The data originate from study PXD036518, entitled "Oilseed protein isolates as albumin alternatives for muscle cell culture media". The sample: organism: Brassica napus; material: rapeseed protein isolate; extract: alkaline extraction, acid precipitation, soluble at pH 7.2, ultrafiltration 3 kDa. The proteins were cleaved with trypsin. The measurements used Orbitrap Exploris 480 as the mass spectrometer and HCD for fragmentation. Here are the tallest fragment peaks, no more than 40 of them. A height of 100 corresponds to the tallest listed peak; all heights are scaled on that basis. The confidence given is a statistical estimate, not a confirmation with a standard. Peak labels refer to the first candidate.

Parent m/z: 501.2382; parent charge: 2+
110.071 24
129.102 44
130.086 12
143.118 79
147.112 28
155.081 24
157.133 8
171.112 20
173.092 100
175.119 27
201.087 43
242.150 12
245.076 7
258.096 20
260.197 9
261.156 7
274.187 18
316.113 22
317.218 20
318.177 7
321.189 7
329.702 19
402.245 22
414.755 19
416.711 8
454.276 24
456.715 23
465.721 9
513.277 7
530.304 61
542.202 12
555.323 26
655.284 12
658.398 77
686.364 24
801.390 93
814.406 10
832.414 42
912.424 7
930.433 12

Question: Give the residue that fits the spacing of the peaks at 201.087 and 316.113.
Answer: That is a gap of 115.026, so it matches aspartate (D) (residue mass 115.027).

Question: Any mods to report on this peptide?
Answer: No, none to report.

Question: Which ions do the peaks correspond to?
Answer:
y1 +K 147.112
y2 +L 260.197
y3 +G 317.218
y4 +H 454.276
y5 +T 555.323
y6 +M 686.364
y7 +D 801.390
y8 +E 930.433
y8++ 465.721
b2 +AE 201.087
b3 +D 316.113
y1-H2O 129.102
y1-NH3 130.086
y8-H2O 912.424
y8-H2O++ 456.715
a2 173.092
int(GL-CO) 143.118
int(GL) 171.112
int(ED) 245.076
imm. H 110.071

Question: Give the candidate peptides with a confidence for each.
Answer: AEDMTHGLK
ID confidence: 99%

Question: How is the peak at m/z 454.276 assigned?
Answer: The identity of the m/z 454.276 peak is y4: the last 4 residues (HGLK), charge 1+.

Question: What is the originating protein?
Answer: (rape) hypothetical protein (DARMORV10_A09P21040.1, A0A816NXP4, Brassica napus), residues 238 to 246 (shared; other genes: 3).

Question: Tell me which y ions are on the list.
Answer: y1, y2, y3, y4, y5, y6, y7 and y8.